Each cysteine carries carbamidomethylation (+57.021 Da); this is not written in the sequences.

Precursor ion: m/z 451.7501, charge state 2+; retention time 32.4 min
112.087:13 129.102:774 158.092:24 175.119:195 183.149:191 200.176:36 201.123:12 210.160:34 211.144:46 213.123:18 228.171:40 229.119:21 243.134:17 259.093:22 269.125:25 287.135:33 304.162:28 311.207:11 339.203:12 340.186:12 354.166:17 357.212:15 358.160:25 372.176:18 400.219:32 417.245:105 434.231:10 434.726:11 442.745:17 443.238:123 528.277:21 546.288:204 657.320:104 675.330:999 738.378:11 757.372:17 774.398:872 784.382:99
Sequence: KVEELER
Est. probability: 99%
Competing matches: -
Mods: none
Formula: C38H67N11O14
Explained intensity: 73%
Bond coverage: 6 of 6
Protein match: DUF342 domain-containing protein (GQ588_11455, A0A857DJT6)
Taxon: Dehalobacter restrictus
Measured neutral mass: 901.486 Da
Stretches of unproven order: none
Ions assigned:
m/z 112.087: R-NH3 immonium
m/z 158.092: y1-NH3
m/z 175.119: y1
m/z 200.176: a2
m/z 201.123: internal VE-CO
m/z 210.160: b2-H2O
m/z 211.144: b2-NH3
m/z 228.171: b2
m/z 229.119: internal VE
m/z 243.134: internal EL
m/z 259.093: internal EE
m/z 287.135: y2-NH3
m/z 304.162: y2
m/z 339.203: b3-H2O
m/z 340.186: b3-NH3
m/z 354.166: internal EEL-H2O
m/z 357.212: b3
m/z 358.160: internal VEE
m/z 372.176: internal EEL
m/z 400.219: y3-NH3
m/z 417.245: y3
m/z 442.745: p-H2O++
m/z 443.238: p-NH3++
m/z 528.277: y4-H2O
m/z 546.288: y4
m/z 657.320: y5-H2O
m/z 675.330: y5
m/z 757.372: y6-NH3
m/z 774.398: y6

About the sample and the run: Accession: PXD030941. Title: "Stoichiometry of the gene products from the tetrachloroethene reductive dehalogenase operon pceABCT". Sample: Dehalobacter restrictus. Digested with trypsin. Mass spectrometer Orbitrap Exploris 480, fragmentation HCD.